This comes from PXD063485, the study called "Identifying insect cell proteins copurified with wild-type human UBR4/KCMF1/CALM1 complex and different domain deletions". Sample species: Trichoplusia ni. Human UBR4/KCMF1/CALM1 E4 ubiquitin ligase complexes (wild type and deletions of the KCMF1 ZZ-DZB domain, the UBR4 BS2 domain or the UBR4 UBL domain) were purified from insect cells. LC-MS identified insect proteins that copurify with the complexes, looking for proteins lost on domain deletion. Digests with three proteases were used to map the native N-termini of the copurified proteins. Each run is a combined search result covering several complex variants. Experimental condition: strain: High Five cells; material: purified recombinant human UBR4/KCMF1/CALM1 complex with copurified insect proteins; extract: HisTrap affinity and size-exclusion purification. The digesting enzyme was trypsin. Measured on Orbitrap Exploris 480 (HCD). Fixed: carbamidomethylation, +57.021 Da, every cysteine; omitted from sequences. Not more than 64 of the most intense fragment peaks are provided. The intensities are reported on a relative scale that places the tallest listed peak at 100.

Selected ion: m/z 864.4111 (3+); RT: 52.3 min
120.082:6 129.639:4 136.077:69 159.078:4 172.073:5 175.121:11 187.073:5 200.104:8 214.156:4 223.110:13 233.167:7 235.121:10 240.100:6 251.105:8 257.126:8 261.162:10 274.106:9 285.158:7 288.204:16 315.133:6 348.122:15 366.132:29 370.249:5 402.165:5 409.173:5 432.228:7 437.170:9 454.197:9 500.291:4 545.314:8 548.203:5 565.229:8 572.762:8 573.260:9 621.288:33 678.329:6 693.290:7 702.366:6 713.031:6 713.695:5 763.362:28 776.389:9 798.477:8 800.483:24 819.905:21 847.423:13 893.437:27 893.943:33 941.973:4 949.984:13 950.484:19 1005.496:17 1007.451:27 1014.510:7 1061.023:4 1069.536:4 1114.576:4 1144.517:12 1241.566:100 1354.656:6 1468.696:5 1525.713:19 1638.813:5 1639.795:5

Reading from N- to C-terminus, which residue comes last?
Arginine, R.

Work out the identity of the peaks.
[(175.12, "y(1)"), (288.20, "y(2)"), (776.39, "y(6)"), (847.42, "y(7)"), (1007.45, "y(8)"), (1144.52, "y(9)"), (572.76, "y(9)^2+"), (1241.57, "y(10)"), (621.29, "y(10)^2+"), (1354.66, "y(11)"), (1468.70, "y(12)"), (1525.71, "y(13)"), (763.36, "y(13)^2+"), (1638.81, "y(14)"), (819.91, "y(14)^2+"), (893.44, "y(15)^2+"), (949.98, "y(16)^2+"), (251.11, "b(2)"), (366.13, "b(3)"), (437.17, "b(4)"), (565.23, "b(5)"), (693.29, "b(6)"), (1005.50, "y(17)-NH3^2+"), (1069.54, "y(18)-NH3^2+"), (348.12, "b(3)-H2O"), (548.20, "b(5)-NH3"), (223.11, "a(2)"), (409.17, "a(4)"), (159.08, "int. DA-CO"), (172.07, "int. GN"), (187.07, "int. DA"), (200.10, "int. AQ"), (233.17, "int. LF-CO"), (235.12, "int. PH"), (257.13, "int. QQ"), (261.16, "int. LF"), (274.11, "int. SDA"), (285.16, "int. LGN"), (315.13, "int. DAQ"), (402.17, "int. SDAQ"), (432.23, "int. FLGN"), (120.08, "imm. F"), (136.08, "imm. Y"), (573.26, "y(9)^2+ 13C"), (893.94, "y(15)^2+ 13C"), (950.48, "y(16)^2+ 13C")]

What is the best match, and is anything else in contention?
YSDAQQLFLGNLPHCATEEELR
Match probability: 99%

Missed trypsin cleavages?
No.